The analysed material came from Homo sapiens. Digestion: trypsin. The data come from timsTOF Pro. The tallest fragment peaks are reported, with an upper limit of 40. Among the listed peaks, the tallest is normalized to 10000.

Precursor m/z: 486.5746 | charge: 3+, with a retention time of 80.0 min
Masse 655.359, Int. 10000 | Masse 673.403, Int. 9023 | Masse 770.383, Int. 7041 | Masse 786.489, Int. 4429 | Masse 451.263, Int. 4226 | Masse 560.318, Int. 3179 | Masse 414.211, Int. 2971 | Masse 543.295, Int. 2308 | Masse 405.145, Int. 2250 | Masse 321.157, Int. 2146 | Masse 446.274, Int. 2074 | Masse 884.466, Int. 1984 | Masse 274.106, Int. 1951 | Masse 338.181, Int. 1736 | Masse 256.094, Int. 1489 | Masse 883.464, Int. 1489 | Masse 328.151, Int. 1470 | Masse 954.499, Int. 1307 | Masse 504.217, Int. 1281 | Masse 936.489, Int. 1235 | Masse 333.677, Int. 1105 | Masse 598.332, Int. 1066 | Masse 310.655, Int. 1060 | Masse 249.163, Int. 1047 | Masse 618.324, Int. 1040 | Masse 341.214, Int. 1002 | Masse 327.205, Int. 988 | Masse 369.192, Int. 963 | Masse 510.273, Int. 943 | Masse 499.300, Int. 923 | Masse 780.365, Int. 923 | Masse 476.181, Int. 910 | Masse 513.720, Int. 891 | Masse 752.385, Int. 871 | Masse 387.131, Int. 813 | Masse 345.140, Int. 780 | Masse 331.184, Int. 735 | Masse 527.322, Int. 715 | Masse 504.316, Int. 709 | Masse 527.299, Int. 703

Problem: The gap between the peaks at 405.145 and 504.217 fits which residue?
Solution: It works out to 99.072, which fits valine (V) (residue mass 99.068).

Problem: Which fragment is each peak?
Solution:
338.18 → y2 +YR
451.26 → y3 +I
598.33 → y4 +F
655.36 → y5 +G
770.38 → y6 +D
883.46 → y7 +L
954.50 → y8 +A
527.30 → y9++ +V
274.11 → b3 +SAD
405.15 → b4 +M
504.22 → b5 +V
321.16 → y2-NH3
752.39 → y6-H2O
936.49 → y8-H2O
256.09 → b3-H2O
387.13 → b4-H2O

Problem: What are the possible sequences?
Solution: SADMVALDGFIYR, 99%

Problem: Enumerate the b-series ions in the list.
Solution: b3, b4 and b5.

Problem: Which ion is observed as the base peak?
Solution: m/z 655.359 is assigned as y5, that is, the last 5 residues (GFIYR), charge 1+.

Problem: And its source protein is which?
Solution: Kelch repeat and BTB domain-containing protein 11 (KBTBD11, O94819), residues 492 to 504.

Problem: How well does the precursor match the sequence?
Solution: Compared with the calculated m/z (486.5746), the error amounts to -0.1 ppm.